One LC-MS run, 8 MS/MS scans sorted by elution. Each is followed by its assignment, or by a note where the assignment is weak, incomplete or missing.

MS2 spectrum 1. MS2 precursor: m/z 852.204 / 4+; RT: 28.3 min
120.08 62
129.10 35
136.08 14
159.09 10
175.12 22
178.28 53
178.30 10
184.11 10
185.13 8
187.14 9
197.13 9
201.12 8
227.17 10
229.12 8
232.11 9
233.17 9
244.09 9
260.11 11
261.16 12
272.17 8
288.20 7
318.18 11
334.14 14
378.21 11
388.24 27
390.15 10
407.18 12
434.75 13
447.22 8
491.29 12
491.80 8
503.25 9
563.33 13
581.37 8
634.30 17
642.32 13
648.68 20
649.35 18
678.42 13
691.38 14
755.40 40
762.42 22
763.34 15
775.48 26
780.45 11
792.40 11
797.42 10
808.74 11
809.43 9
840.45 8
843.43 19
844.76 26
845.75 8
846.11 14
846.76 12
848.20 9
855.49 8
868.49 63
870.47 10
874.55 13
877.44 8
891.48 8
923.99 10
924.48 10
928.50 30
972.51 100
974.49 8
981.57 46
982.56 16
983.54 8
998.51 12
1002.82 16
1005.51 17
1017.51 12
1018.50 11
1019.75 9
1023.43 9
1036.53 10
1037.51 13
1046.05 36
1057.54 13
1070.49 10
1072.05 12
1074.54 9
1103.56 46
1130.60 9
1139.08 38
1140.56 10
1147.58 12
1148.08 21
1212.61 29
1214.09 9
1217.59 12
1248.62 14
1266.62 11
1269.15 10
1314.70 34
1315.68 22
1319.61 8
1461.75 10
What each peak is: 175.12 is y(1), 272.17 is y(2), 581.37 is y(5), 678.42 is y(6), 775.48 is y(7), 388.24 is y(7) 2+, 874.55 is y(8), 923.99 is y(15) 2+, 972.51 is y(16) 2+, 648.68 is y(16) 3+, 1046.05 is y(17) 2+, 1103.56 is y(18) 2+, 1139.08 is y(19) 2+, 1212.61 is y(20) 2+, 808.74 is y(20) 3+, 1269.15 is y(21) 2+, 642.32 is b(5), 755.40 is b(6), 378.21 is b(6) 2+, 868.49 is b(7), 434.75 is b(7) 2+, 981.57 is b(8), 491.29 is b(8) 2+, 1314.70 is b(11), 1461.75 is b(12), 1315.68 is b(21) 2+, 877.44 is b(21) 3+, 974.49 is b(24) 3+, 184.11 is b(3)-H2O 2+, 649.35 is b(11)-NH3 2+, 197.13 is int. VP, 201.12 is int. LD-CO, 227.17 is int. LI, 229.12 is int. LD, 233.17 is int. LF-CO, 244.09 is int. DQ, 261.16 is int. LF, 334.14 is int. FAD, 447.22 is int. LFAD, 120.08 is imm(F), 136.08 is imm(Y)
Likeliest peptide: LRDQELILFADFPC[+57.0215]QYHRLDVPPPLVPR at M+1
P(correct): 99%
Lower-ranked matches: none close

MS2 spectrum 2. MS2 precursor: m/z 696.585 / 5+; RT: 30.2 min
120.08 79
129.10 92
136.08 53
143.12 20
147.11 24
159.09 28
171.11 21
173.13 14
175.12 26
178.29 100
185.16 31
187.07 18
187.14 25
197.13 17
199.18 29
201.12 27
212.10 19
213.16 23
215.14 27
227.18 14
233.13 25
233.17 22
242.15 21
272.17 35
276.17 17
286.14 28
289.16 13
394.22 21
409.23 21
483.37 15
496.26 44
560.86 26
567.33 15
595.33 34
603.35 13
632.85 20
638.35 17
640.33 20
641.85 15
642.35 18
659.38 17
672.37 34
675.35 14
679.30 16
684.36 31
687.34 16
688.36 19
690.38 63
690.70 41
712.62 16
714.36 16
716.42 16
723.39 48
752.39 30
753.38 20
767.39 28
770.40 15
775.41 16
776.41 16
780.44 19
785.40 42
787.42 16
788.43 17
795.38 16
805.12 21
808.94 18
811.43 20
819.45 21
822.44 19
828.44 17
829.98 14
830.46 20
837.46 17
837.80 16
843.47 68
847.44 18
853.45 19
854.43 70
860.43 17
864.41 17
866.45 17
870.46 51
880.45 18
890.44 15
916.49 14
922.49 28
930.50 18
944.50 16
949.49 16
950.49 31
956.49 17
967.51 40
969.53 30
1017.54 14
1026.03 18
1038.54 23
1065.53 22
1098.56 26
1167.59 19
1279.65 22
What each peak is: 175.12 is y(1), 272.17 is y(2), 409.23 is y(3), 496.26 is y(4), 595.33 is y(5), 723.39 is y(6), 870.46 is y(7), 969.53 is y(8), 1098.56 is y(9), 641.85 is y(11) 2+, 819.45 is y(14) 2+, 843.47 is y(22) 3+, 276.17 is b(2), 603.35 is b(5), 690.38 is b(6), 787.42 is b(7), 394.22 is b(7) 2+, 950.49 is b(8), 289.16 is y(5)-H2O 2+, 632.85 is y(11)-H2O 2+, 672.37 is b(6)-H2O, 770.40 is b(7)-NH3, 120.08 is imm(F), 136.08 is imm(Y), 642.35 is y(11) 2+ isotope, 788.43 is b(7) isotope
Likeliest peptide: FKVDLSPYPTISHINKELLALEVFQVSHPR at M+1
P(correct): 95%
Lower-ranked matches: none close

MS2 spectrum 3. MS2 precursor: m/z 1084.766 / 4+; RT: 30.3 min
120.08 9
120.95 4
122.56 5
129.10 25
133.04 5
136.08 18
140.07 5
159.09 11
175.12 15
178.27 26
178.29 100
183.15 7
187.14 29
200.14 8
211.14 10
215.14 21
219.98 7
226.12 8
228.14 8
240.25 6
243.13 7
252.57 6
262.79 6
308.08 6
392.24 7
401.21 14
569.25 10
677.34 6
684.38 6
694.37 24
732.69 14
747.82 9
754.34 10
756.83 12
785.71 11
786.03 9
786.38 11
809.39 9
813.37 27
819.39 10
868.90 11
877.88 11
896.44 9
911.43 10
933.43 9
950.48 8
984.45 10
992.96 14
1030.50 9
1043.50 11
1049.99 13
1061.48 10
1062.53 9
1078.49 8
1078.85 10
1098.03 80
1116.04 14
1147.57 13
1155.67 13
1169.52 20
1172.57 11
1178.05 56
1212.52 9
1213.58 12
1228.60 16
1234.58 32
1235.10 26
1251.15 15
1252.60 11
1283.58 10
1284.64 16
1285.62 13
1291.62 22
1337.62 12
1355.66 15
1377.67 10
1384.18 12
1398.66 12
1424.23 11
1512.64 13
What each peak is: 175.12 is y(1), 694.37 is y(5), 809.39 is y(6), 1213.58 is y(9), 1284.64 is y(10), 992.96 is y(16) 2+, 1098.03 is y(18) 2+, 1178.05 is y(19) 2+, 785.71 is y(19) 3+, 1234.58 is y(20) 2+, 1355.66 is y(22) 2+, 215.14 is b(2), 1212.52 is b(10), 1512.64 is b(13), 756.83 is b(13) 2+, 813.37 is b(14) 2+, 877.88 is b(15) 2+, 677.34 is y(5)-NH3, 984.45 is y(16)-NH3 2+, 950.48 is b(8)-H2O, 747.82 is b(13)-H2O 2+, 868.90 is b(15)-H2O 2+, 187.14 is a(2), 183.15 is int. PL-CO, 200.14 is int. AK, 211.14 is int. PL, 228.14 is int. NL, 243.13 is int. IE, 120.08 is imm(F), 133.04 is imm(C(cam)), 136.08 is imm(Y), 159.09 is imm(W)
Likeliest peptide: TIEEFYKGEDGENLEILC[+57.0215]PLQNQAC[+57.0215]VAKFEDGIWYR at M+1
P(correct): 90%
Lower-ranked matches: none close

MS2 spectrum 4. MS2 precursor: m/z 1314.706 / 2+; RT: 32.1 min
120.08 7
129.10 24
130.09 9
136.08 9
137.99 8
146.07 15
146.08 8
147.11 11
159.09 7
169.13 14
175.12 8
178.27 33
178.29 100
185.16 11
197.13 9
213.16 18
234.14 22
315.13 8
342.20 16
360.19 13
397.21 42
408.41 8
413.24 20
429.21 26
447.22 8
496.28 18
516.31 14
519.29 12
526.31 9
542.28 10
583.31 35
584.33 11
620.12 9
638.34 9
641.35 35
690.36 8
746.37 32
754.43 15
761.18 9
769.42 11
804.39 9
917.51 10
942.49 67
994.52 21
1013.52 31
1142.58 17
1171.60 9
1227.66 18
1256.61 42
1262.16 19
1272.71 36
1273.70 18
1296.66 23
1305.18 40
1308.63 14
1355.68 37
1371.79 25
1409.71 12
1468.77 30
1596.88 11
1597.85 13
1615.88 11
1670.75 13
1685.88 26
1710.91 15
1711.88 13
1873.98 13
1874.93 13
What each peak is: 147.11 is y(1), 234.14 is y(2), 397.21 is y(3), 496.28 is y(4), 583.31 is y(5), 746.37 is y(6), 942.49 is y(8), 1013.52 is y(9), 1142.58 is y(10), 1256.61 is y(11), 1355.68 is y(12), 1468.77 is y(13), 1596.88 is y(14), 1710.91 is y(15), 1873.98 is y(16), 213.16 is b(2), 342.20 is b(3), 413.24 is b(4), 526.31 is b(5), 641.35 is b(6), 754.43 is b(7), 917.51 is b(8), 1272.71 is b(11), 1371.79 is b(12), 1685.88 is b(15), 129.10 is y(1)-H2O, 130.09 is y(1)-NH3, 1597.85 is b(14)-NH3, 185.16 is a(2), 1305.18 is precursor-H2O 2+, 169.13 is int. PV-CO, 197.13 is int. PV, 315.13 is int. NEA, 360.19 is int. PVY, 447.22 is int. PVYS, 519.29 is int. LYNK, 136.08 is imm(Y)
Likeliest peptide: VLEALDLYNKLVNEAPVYSVYSK at M+1
P(correct): 99%
Lower-ranked matches: none close

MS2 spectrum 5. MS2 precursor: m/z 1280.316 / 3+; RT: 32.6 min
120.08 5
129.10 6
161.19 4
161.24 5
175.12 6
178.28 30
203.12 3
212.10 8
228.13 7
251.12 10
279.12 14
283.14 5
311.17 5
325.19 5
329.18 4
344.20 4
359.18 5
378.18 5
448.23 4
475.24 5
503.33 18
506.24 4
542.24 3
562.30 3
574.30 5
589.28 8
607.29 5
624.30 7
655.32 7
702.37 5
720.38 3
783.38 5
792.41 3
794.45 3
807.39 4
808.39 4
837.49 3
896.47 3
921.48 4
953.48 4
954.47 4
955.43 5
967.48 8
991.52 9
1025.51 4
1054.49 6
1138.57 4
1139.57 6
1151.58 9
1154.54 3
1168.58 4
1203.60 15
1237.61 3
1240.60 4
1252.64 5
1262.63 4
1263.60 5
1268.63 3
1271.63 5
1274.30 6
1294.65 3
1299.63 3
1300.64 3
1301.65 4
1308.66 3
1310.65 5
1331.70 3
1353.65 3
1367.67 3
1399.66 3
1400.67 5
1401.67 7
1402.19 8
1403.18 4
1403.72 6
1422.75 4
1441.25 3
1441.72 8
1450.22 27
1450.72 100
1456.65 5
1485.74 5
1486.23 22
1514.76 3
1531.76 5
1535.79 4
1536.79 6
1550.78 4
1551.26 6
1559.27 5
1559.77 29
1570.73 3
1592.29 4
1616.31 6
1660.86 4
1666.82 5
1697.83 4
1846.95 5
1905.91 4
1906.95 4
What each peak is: 175.12 is y(1), 503.33 is y(4), 991.52 is y(8), 1203.60 is y(10), 1331.70 is y(11), 1531.76 is y(13), 1138.57 is y(19) 2+, 1353.65 is y(23) 2+, 1402.19 is y(24) 2+, 1450.72 is y(25) 2+, 1486.23 is y(26) 2+, 1559.77 is y(27) 2+, 1616.31 is y(28) 2+, 1666.82 is y(29) 2+, 279.12 is b(2), 378.18 is b(3), 506.24 is b(4), 607.29 is b(5), 720.38 is b(6), 1514.76 is y(13)-NH3, 1441.72 is y(25)-H2O 2+, 1551.26 is y(27)-NH3 2+, 589.28 is b(5)-H2O, 702.37 is b(6)-H2O, 251.12 is a(2), 1274.30 is precursor-NH3 3+, 228.13 is int. VQ, 311.17 is int. VQT-H2O, 329.18 is int. VQT, 359.18 is int. MVQ, 120.08 is imm(F)
Likeliest peptide: FMVQTIFAPPN[+0.9840]ISDMEAVWKEAKPDELMDSKLR at M+1
P(correct): 90%
Lower-ranked matches: none close

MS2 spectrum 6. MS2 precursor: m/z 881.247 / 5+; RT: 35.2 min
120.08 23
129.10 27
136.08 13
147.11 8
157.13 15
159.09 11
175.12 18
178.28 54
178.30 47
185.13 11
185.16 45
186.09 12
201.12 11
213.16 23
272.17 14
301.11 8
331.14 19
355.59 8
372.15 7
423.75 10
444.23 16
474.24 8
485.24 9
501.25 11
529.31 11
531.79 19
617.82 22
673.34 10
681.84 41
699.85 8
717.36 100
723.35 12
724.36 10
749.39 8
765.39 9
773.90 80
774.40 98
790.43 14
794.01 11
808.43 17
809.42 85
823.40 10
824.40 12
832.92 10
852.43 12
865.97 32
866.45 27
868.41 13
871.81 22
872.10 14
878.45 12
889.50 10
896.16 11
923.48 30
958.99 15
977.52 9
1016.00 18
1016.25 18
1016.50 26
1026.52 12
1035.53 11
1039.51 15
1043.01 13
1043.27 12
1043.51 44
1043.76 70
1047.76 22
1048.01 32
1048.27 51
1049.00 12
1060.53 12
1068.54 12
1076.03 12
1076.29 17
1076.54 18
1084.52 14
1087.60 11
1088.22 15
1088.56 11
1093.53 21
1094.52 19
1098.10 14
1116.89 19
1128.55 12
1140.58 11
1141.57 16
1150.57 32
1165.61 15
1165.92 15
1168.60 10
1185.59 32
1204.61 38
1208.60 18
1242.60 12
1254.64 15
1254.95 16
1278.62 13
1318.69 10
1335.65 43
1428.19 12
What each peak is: 175.12 is y(1), 423.75 is y(7) 2+, 531.79 is y(9) 2+, 617.82 is y(11) 2+, 681.84 is y(12) 2+, 717.36 is y(13) 2+, 773.90 is y(14) 2+, 809.42 is y(15) 2+, 865.97 is y(16) 2+, 923.48 is y(17) 2+, 958.99 is y(18) 2+, 1068.54 is y(29) 3+, 1208.60 is y(33) 3+, 213.16 is b(2), 1140.58 is b(10), 1043.01 is b(18) 2+, 1093.53 is b(19) 2+, 1185.59 is b(21) 2+, 1242.60 is b(22) 2+, 852.43 is b(23) 3+, 1335.65 is b(24) 2+, 765.39 is y(14)-NH3 2+, 1035.53 is b(9)-H2O, 1084.52 is b(19)-H2O 2+, 1141.57 is b(20)-NH3 2+, 185.16 is a(2), 301.11 is int. NAD, 372.15 is int. ANAD, 120.08 is imm(F), 774.40 is y(14) 2+ isotope, 1043.51 is b(18) 2+ isotope
Likeliest peptide: VLQDAIHEFSGTC[+57.0215]EELRVTIANADLALAQGDTDRALSMLR at M+2
P(correct): 90%
Lower-ranked matches: none close

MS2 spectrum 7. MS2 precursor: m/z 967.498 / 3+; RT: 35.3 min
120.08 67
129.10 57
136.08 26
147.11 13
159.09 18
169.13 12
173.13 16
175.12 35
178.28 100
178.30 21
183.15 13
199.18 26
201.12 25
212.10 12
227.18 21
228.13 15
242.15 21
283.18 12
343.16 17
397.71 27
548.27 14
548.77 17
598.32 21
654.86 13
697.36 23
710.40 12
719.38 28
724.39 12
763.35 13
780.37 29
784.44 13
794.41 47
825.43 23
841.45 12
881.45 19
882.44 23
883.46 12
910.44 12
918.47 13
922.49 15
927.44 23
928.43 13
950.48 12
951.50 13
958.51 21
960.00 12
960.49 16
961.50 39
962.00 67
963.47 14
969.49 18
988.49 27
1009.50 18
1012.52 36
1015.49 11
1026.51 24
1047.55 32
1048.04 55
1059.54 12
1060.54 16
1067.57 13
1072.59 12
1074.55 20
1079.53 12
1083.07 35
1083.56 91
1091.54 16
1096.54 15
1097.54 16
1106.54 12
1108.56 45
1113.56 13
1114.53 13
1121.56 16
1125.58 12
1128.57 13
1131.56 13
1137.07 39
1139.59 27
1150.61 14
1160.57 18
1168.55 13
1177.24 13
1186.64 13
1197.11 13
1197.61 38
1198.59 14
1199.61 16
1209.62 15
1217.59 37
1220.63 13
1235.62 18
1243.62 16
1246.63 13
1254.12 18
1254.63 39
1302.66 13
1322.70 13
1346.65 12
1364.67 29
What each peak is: 175.12 is y(1), 825.43 is y(7), 988.49 is y(8), 1059.54 is y(9), 1160.57 is y(10), 1217.59 is y(11), 1364.67 is y(12), 1108.56 is y(21) 2+, 784.44 is b(8), 1067.57 is b(11), 598.32 is b(13) 2+, 654.86 is b(14) 2+, 719.38 is b(15) 2+, 1346.65 is y(12)-H2O, 961.50 is precursor-H2O 3+, 212.10 is int. GGP, 242.15 is int. AGL, 120.08 is imm(F), 136.08 is imm(Y)
Likeliest peptide: RLGFGGPVGPEAGLEVFGTAYCSALYLR
P(correct): 99%
Lower-ranked matches: none close

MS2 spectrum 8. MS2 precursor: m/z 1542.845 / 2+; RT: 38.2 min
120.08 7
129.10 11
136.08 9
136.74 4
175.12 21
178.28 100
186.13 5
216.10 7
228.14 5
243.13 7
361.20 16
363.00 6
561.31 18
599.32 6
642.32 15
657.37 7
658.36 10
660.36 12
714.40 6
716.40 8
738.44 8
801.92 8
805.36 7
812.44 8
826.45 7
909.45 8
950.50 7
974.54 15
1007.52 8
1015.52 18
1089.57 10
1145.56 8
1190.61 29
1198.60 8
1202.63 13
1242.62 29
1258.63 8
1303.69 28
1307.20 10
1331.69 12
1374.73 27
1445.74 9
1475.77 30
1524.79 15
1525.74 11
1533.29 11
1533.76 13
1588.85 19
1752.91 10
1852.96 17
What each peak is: 175.12 is y(1), 716.40 is y(6), 1202.63 is y(11), 1331.69 is y(12), 658.36 is b(7), 1015.52 is y(9)-NH3
Likeliest peptide: IAGITAMLQQSLEGLLLEGLQTSDVDIVR at M+1
P(correct): 60%
Lower-ranked matches: none of these, probability 40%

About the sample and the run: The specimen is from Mus musculus. Experimental condition: material: chromatoid body from testis; genotype: control (Smg6 floxed, Ngn3-Cre negative); extract: DDX4 immunoprecipitation (chromatoid body isolation). The proteins underwent trypsin digestion. Acquisition: HCD on LTQ Orbitrap Elite.